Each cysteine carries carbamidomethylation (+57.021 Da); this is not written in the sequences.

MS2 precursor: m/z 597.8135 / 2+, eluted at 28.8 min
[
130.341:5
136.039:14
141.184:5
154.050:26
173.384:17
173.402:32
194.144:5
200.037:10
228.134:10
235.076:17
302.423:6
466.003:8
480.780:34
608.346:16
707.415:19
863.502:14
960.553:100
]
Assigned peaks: {"608.346": "y6", "707.415": "y7 +V", "863.502": "y9 +GV", "960.553": "y10 +P", "480.780": "y10++", "235.076": "b2 +SM(ox)"}
Likeliest peptide: SM(ox)PGVVGVFTGK
Certainty: 90%
Modifications: oxidation on M2
Chemical formula: C53H87N13O16S
Mass error: +0.8 ppm
Backbone bonds with an ion: 4 of 11
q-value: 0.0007
Taxon: Ferrimicrobium acidiphilum
Precursor neutral mass: 1193.612 Da

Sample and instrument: The specimen is from Ferrimicrobium acidiphilum DSM 19497. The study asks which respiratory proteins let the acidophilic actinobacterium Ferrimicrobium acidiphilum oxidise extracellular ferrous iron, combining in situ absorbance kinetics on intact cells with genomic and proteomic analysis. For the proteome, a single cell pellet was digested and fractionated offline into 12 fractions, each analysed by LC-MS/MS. Conditions of this sample: run type: fraction series; strain: DSM 19497; material: cells; fraction: basic reverse phase fraction 01. Digestion was done with trypsin. Fragmentation was carried out by HCD, with Orbitrap Fusion as the instrument.